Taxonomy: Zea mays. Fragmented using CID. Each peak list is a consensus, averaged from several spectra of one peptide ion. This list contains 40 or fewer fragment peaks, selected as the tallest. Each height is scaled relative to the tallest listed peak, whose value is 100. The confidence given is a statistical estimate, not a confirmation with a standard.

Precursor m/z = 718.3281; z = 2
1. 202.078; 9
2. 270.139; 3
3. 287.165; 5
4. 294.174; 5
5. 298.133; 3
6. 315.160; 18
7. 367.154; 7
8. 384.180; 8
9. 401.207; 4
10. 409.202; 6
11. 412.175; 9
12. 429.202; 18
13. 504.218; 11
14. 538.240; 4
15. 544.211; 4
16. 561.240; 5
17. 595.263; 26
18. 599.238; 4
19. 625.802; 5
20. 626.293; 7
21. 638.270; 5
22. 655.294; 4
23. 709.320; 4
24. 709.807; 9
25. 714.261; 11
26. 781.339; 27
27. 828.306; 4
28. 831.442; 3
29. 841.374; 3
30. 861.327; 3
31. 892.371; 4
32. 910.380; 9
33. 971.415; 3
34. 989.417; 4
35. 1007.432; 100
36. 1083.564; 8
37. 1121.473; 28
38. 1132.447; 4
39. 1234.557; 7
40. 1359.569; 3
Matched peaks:
b2 202.078
a3 287.165
y2 294.174
b3-NH3 298.133
b3 315.160
a4 401.207
y3 409.202
b4-NH3 412.175
b4 429.202
y8++ 504.218
y4 538.240
y9++ 561.240
y5 595.263
PEWGE internal 599.238
b6-NH3 638.270
b6 655.294
parent-NH3++ 709.807
PEWGED internal 714.261
y6 781.339
b7 841.374
y7-H2O 892.371
y7 910.380
y8-H2O 989.417
y8 1007.432
y9 1121.473
y10 1234.557
Possible peptides:
* SNLNPEWGEDFK [very high, 99%]
Mods: none
Elemental formula: C64H90N16O22
Calculated mass: 1434.6416 Da
Matched intensity: 83%